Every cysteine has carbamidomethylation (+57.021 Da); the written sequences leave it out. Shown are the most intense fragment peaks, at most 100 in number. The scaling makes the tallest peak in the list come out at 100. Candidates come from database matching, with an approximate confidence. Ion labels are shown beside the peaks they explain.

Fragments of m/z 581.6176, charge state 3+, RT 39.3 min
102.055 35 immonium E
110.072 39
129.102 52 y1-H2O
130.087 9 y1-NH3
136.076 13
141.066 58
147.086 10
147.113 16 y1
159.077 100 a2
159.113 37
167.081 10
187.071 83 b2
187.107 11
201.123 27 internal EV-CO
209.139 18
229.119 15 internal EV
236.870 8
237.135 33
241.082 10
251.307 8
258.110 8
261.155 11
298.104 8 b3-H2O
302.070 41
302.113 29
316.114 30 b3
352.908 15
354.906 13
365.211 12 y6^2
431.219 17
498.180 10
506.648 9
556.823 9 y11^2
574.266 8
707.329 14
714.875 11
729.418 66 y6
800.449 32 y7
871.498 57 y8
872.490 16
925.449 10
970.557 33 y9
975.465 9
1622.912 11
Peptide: GEEGEEAAVAAPEEVKK
Probability correct: 0.99
Formula: C73H119N19O30; Share of listed intensity explained: 55%; Bonds covered: 8 of 16; Species: Arabidopsis thaliana; Termini: one end was not made by the enzyme

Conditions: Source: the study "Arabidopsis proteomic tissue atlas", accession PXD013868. The origin of the sample is Arabidopsis thaliana. Recorded for this sample: strain: Columbia-0; genotype: wild type. The protease here was trypsin. Note that the data were acquired on Q Exactive HF with HCD fragmentation.